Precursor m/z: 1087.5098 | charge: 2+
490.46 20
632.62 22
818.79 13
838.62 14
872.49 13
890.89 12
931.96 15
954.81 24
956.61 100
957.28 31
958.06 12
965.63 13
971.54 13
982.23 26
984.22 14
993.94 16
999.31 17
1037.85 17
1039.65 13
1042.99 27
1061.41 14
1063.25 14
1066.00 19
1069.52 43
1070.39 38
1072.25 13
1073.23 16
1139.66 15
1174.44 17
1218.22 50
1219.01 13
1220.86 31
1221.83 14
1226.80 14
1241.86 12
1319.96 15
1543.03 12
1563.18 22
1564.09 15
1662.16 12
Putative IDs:
1) AQAEIVNEVSDEAWAAEWR: very likely, 90%
Mods: none
Matched intensity: 28%
Bonds covered: 7 of 18
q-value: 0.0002
Neutral mass: 2173.005 Da
Annotation: 490.46: y3; 632.62: y5; 818.79: y6; 1220.86: y10; 1319.96: y11; 1563.18: y13; 1662.16: y14; 954.81: b9; 1543.03: b14; 838.62: b8-NH3; 1139.66: b11-NH3; 1221.83: y10+i; 1564.09: y13+i

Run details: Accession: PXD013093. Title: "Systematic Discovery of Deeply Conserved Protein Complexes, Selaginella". Sample origin: Selaginella moellendorffii. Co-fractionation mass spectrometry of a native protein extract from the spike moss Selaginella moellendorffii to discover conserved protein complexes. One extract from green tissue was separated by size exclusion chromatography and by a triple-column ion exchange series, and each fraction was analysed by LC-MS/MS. Proteolysis: trypsin. The mass spectrometer used for acquisition was Orbitrap Fusion Lumos. Expect fragment mass errors of up to 0.5 m/z.